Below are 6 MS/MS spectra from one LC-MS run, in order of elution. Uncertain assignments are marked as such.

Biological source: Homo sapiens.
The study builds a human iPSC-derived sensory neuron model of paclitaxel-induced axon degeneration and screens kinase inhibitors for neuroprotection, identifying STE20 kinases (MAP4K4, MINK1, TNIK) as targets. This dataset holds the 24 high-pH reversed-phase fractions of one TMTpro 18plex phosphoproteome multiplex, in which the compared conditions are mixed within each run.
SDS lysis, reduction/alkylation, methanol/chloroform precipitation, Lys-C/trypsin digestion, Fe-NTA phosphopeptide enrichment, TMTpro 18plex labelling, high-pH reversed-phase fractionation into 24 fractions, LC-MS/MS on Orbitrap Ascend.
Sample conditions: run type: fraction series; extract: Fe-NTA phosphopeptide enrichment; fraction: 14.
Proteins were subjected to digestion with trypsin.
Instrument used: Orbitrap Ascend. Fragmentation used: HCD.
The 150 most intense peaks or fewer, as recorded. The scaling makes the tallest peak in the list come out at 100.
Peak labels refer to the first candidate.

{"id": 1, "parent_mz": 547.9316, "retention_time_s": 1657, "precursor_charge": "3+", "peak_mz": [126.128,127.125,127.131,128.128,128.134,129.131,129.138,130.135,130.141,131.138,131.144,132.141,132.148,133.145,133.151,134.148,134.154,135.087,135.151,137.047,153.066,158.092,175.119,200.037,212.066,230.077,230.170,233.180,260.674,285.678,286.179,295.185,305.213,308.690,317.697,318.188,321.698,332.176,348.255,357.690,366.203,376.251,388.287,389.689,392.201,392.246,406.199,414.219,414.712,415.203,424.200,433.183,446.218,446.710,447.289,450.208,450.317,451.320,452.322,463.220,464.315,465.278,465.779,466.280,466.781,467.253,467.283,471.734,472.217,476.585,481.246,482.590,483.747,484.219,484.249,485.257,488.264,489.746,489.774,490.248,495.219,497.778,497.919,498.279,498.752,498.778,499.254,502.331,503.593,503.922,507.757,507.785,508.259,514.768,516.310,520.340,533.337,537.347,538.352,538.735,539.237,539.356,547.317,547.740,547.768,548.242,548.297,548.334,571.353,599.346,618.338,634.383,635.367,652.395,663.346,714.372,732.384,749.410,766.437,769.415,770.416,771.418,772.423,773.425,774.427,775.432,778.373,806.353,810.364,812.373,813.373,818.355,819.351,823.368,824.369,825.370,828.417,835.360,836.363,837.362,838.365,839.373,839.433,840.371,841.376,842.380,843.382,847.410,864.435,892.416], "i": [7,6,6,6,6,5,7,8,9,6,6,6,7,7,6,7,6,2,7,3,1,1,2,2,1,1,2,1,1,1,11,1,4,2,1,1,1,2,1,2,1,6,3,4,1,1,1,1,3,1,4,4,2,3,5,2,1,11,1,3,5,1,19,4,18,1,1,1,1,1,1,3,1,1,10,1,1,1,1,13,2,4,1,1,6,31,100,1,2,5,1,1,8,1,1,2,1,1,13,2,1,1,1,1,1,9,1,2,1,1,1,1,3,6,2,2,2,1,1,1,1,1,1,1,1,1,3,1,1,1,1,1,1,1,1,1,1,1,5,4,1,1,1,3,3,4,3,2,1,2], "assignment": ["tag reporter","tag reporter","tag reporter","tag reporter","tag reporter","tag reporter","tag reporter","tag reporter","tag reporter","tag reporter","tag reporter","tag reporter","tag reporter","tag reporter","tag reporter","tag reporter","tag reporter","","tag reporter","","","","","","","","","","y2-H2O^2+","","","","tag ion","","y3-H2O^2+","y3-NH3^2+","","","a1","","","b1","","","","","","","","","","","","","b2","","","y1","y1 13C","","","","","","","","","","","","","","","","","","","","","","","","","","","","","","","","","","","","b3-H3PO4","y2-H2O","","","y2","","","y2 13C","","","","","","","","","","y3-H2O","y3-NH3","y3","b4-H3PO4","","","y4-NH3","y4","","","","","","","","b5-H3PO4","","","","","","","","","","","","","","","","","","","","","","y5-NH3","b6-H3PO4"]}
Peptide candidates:
* [TMTpro]-AAS[Phospho]M[Oxidation]DNNSK[TMTpro], probable
Calculated mass: 1640.7726 Da; Precursor error: +0.2 ppm; Matched intensity: 32%; Cleavages seen: 6 of 8; From protein: Forkhead box protein O1 (FOXO1, Q12778); Protein positions: 254-262

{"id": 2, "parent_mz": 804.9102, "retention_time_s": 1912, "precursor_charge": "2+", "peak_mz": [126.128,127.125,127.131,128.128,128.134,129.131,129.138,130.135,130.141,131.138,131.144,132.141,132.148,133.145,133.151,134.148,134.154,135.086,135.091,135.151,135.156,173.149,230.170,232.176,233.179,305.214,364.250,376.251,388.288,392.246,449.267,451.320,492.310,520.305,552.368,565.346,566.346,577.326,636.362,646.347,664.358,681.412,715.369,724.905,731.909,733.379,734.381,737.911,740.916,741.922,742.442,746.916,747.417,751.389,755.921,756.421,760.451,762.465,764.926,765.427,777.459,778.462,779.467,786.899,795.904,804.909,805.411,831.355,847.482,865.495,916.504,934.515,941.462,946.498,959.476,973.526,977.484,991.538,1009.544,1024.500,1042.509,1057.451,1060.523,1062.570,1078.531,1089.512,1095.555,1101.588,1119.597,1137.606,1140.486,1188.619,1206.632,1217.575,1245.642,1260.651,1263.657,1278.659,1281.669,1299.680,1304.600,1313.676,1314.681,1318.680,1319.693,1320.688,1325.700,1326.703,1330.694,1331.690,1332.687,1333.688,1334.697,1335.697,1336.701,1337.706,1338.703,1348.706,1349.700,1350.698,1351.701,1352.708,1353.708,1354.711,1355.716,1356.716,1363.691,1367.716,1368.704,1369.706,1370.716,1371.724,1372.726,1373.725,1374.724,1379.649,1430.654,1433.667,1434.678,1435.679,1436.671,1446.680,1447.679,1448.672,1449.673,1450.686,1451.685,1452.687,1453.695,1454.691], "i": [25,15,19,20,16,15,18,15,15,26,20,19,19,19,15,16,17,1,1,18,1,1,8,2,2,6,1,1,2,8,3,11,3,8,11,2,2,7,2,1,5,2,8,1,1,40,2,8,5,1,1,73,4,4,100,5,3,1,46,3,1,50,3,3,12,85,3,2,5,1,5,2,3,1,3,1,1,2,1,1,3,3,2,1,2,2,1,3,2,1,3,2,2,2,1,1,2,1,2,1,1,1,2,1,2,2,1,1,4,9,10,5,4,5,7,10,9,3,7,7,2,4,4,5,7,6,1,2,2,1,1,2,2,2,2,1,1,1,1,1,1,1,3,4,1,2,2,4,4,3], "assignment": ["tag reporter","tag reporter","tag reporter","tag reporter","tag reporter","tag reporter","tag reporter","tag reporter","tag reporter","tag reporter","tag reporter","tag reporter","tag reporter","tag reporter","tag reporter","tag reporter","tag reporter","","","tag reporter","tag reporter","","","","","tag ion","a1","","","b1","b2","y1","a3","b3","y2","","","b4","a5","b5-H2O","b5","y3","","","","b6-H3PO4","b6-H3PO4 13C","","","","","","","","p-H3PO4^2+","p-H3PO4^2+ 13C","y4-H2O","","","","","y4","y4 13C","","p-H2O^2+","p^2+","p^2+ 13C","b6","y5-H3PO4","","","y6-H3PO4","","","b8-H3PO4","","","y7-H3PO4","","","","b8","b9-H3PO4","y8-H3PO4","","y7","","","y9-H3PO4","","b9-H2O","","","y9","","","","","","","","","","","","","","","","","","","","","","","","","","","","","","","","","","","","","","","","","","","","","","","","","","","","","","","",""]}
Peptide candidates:
* [TMTpro]-SGAGSS[Phospho]PETK[TMTpro], probable
Calculated mass: 1607.8053 Da; Precursor error: +0.3 ppm; Matched intensity: 65%; Cleavages seen: 9 of 9; From protein: Serine/arginine repetitive matrix protein 2 (SRRM2, Q9UQ35); Protein positions: 1214-1223

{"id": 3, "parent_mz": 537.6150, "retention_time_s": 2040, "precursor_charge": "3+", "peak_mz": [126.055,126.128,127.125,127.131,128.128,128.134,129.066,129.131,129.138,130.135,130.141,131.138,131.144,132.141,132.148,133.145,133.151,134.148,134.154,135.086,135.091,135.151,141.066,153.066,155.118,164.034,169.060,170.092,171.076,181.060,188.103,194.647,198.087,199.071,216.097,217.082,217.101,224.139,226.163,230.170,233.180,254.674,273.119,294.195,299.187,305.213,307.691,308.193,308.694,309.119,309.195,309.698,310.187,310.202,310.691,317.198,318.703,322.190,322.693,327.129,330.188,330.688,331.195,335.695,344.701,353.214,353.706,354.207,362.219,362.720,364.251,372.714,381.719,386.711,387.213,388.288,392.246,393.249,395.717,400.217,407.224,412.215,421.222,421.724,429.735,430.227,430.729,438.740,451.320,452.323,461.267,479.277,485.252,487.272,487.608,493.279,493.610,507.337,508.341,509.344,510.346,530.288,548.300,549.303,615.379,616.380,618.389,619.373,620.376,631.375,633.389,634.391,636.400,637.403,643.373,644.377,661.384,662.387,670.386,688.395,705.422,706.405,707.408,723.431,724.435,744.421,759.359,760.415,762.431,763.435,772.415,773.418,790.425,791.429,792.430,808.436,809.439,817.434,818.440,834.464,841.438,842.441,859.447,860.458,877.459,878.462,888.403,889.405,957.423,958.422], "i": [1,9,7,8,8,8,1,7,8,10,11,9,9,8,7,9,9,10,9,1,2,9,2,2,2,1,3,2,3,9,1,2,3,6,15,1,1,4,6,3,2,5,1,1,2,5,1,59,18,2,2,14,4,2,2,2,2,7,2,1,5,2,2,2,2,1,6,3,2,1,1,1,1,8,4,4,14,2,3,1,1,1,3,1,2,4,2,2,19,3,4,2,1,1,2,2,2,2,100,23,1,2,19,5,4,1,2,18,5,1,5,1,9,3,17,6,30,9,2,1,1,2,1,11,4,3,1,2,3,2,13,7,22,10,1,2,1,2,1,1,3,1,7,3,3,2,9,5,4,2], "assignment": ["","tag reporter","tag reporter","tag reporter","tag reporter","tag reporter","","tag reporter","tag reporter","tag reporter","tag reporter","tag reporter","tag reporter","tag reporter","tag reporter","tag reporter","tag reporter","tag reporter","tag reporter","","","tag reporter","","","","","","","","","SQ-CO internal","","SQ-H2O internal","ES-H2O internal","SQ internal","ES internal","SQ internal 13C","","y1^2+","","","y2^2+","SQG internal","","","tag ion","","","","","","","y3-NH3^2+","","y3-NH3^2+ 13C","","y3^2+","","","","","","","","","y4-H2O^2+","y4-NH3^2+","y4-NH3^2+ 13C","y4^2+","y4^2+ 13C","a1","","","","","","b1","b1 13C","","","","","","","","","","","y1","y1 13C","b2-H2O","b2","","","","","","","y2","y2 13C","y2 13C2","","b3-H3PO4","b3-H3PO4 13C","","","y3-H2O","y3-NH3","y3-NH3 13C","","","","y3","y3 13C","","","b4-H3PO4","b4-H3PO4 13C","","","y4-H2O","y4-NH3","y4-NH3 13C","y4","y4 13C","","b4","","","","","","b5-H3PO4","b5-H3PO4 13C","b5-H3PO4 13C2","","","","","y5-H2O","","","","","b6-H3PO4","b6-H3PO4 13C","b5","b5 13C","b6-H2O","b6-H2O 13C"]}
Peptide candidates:
* [TMTpro]-SSS[Phospho]LESQGK[TMTpro], probable
* [TMTpro]-SS[Phospho]SLESQGK[TMTpro], unlikely
Too few site-determining ions to place the modification firmly.
Calculated mass: 1609.8210 Da; Precursor error: +1.4 ppm; Matched intensity: 65%; Cleavages seen: 7 of 8; From protein: FERM domain-containing protein 4A (FRMD4A, Q9P2Q2); Protein positions: 709-717

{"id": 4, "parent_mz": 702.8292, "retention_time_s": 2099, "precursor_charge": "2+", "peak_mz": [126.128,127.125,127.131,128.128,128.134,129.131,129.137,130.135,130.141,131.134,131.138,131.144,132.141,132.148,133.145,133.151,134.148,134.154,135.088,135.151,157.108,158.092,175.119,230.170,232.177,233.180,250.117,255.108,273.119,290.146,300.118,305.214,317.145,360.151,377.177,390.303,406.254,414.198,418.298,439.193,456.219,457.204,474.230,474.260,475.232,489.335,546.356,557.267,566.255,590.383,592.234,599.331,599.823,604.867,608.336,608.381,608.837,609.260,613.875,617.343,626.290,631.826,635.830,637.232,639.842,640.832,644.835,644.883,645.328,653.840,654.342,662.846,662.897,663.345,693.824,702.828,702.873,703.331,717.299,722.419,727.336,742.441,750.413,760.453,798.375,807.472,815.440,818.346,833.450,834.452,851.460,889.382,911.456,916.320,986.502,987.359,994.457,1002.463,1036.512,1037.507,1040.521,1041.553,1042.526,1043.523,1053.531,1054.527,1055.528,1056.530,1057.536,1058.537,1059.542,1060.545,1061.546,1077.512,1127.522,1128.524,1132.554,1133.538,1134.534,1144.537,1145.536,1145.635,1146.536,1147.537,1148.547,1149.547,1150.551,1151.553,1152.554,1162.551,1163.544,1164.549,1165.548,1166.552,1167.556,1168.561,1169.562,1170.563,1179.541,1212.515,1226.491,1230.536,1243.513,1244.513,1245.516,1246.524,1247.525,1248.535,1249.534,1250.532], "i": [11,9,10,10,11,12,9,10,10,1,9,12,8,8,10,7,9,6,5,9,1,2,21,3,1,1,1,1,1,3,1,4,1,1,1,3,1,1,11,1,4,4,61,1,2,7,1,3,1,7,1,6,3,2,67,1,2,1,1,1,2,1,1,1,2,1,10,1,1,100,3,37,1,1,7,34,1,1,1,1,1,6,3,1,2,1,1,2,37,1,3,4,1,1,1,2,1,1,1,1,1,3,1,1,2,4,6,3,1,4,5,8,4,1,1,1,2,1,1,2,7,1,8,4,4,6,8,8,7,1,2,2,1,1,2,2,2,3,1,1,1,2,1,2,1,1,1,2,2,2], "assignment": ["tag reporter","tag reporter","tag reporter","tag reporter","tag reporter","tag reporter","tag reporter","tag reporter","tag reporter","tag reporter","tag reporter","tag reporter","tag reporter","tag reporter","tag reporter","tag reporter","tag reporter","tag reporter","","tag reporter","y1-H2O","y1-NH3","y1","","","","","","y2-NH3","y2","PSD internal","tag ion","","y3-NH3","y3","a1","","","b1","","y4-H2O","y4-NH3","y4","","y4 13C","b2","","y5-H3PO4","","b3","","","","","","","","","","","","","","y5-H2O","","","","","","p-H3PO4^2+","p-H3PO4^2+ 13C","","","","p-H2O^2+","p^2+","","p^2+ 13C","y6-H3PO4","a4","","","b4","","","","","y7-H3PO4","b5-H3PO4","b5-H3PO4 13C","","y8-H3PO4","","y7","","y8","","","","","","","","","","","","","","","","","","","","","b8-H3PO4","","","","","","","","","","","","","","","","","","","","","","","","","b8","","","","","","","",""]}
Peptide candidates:
* [TMTpro]-LATC[Carbamidomethyl]T[Phospho]PSDR, confident
Calculated mass: 1403.6441 Da; Precursor error: -0.2 ppm; Matched intensity: 62%; Cleavages seen: 8 of 8; From protein: Autophagy-related protein 13 (ATG13, O75143); Protein positions: 328-336

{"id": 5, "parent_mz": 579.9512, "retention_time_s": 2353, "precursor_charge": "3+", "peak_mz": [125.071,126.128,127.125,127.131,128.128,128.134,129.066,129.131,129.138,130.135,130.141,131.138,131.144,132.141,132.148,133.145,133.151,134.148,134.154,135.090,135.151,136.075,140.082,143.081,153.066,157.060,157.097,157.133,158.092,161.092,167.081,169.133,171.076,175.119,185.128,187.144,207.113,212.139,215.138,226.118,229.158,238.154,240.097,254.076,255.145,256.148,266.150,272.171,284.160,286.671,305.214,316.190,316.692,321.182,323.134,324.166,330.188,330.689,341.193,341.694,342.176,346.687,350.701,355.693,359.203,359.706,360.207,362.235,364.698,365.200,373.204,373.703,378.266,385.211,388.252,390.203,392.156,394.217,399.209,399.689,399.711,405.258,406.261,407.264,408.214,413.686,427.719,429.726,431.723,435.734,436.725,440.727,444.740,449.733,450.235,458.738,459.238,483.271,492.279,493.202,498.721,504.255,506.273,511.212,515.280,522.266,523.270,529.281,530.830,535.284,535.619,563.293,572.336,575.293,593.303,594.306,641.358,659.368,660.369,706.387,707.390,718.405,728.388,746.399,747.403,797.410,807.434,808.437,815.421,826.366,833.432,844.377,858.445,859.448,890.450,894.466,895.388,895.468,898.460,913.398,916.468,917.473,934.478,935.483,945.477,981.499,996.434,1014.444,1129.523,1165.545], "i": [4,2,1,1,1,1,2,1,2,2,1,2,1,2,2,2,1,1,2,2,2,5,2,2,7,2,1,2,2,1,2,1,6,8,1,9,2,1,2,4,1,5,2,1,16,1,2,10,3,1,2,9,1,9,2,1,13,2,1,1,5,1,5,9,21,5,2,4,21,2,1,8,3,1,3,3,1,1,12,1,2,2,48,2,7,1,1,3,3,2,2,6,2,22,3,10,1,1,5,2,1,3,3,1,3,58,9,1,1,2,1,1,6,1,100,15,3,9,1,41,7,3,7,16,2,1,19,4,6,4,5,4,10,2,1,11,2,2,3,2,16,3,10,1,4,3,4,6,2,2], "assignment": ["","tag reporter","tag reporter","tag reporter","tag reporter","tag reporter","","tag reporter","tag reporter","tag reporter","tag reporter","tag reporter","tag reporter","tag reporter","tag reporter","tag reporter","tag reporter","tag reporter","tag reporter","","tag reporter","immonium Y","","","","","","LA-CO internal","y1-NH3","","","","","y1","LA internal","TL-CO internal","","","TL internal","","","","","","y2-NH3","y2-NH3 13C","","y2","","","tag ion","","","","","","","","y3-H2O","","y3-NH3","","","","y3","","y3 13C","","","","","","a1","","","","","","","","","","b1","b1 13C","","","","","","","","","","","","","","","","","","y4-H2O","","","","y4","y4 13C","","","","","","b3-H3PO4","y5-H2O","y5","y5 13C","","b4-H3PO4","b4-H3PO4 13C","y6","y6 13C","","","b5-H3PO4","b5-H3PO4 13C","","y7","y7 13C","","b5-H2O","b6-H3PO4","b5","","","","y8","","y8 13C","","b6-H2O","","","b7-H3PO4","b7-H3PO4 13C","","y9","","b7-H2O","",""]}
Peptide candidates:
* [TMTpro]-TPS[Phospho]SSSTLAYSPR, likely
* [TMTpro]-TPSS[Phospho]SSTLAYSPR, unlikely
Too few site-determining ions to place the modification firmly.
From protein: E3 ubiquitin-protein ligase TRAF7 (TRAF7, Q6Q0C0); Protein positions: 59-71

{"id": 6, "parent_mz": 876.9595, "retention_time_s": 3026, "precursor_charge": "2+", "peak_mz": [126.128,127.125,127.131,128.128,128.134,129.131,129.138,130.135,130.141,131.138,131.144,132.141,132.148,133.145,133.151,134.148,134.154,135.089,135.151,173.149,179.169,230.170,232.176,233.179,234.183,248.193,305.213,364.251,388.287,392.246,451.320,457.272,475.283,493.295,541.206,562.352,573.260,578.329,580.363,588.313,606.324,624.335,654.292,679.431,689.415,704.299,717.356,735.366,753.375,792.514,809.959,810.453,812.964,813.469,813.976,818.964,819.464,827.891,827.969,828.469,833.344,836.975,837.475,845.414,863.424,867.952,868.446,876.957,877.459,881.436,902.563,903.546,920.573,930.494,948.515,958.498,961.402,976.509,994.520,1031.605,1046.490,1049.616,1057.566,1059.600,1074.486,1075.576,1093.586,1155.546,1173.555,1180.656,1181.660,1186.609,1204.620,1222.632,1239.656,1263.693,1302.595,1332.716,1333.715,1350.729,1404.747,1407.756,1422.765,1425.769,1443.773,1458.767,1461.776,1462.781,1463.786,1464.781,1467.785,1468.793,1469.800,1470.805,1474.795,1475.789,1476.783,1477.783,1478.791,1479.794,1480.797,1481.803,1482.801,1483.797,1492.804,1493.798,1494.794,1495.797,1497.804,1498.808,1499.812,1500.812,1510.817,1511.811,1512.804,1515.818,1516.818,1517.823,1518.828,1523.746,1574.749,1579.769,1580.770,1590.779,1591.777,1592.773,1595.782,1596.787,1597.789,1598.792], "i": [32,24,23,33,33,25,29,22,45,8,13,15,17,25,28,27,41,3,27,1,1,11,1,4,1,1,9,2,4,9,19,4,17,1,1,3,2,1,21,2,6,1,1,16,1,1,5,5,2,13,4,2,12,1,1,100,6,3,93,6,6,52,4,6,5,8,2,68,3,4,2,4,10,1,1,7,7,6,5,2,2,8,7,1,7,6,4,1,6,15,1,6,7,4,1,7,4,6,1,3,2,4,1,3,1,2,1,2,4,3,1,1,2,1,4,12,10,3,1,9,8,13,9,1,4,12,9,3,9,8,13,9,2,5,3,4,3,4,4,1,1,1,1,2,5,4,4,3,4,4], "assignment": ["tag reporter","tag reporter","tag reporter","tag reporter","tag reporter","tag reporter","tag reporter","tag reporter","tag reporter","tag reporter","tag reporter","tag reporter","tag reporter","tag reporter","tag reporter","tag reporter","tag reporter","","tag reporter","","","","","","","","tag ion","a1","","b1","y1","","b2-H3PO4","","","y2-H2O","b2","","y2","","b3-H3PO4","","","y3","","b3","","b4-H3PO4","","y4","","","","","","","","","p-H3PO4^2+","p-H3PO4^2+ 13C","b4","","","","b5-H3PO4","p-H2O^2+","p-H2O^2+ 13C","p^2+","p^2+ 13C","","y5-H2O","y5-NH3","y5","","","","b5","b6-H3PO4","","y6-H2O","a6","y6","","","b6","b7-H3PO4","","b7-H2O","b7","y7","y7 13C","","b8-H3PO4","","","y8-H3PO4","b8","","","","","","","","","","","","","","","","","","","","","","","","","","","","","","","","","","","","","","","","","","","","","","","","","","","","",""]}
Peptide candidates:
* [TMTpro]-ST[Phospho]MEQLVEK[TMTpro], confident
Calculated mass: 1751.9026 Da; Precursor error: +1.1 ppm; Matched intensity: 63%; Cleavages seen: 8 of 8; From protein: Myotubularin-related protein 13 (SBF2, Q86WG5); Protein positions: 1104-1112